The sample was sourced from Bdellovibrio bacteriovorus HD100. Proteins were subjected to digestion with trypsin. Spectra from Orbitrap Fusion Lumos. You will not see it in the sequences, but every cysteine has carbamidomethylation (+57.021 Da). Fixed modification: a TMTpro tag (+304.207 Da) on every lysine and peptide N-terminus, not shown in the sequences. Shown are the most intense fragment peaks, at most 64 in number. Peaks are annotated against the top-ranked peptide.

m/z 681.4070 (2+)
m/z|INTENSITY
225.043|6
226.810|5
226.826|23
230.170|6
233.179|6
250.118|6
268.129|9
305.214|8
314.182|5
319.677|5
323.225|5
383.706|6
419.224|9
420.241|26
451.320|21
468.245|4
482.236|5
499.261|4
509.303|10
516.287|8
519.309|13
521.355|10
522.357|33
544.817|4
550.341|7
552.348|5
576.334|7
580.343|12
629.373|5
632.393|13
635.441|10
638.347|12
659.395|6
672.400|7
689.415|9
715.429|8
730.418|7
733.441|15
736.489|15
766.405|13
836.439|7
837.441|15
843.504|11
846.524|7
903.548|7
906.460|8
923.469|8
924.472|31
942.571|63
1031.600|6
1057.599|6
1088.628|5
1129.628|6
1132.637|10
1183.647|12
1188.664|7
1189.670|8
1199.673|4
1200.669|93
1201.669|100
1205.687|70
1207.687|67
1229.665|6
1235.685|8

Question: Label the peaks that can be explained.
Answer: 942.571: y9, 420.241: b1, 733.441: b4, 632.393: b3, 519.309: b2, 843.504: y8, 516.287: y5, 715.429: b4-H2O, 305.214: whole tag, 846.524: b5, 672.400: parent-H2O^2, 903.548: b6, 730.418: y7, 1031.600: b7, 1088.628: b8, 629.373: y6, 314.182: y3-NH3, 499.261: y5-NH3

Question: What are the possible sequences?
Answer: DVLTLGQGVR
Probability correct: 0.99
Looks chimeric with: GFEQASPSTVTLAK/3 at m/z 682.06, with 451.320: y1, 509.303: b2, 522.357: y2, 635.441: y3, 638.347: b3, 736.489: y4, 766.405: b4, 837.441: b5, 924.472: b6